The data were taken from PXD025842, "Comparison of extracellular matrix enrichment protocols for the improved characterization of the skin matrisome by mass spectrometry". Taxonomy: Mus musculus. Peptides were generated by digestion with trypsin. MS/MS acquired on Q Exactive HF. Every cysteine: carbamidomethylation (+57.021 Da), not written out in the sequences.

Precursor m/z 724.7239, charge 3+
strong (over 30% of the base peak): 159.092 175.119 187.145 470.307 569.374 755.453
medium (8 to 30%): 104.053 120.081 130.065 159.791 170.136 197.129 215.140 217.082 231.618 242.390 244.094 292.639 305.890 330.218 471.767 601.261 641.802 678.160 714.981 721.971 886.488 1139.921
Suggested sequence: TLWTILDVTDQMWVPVVR (90%)
Mods: none
Elemental formula: C101H158N24O27S
Mass error: +2.3 ppm
Matched intensity: 67%
Backbone bonds with an ion: 6 of 17
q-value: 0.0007
Protein match: Phosphoglycerate mutase 2 (Pgam2, O70250)
Protein positions: 66-83
Protein's organism: Mus musculus
Precursor neutral mass: 2171.150 Da
Stretches of unproven order: T1-L2, W3-Q11, P15-V17
Annotated peaks: 104.05 [imm(M)], 159.09 [imm(W)], 175.12 [y1], 187.15 [a2], 197.13 [b2-H2O], 215.14 [b2], 217.08 [internal TD], 244.09 [internal DQ], 470.31 [y4], 569.37 [y5], 755.45 [y6], 886.49 [y7]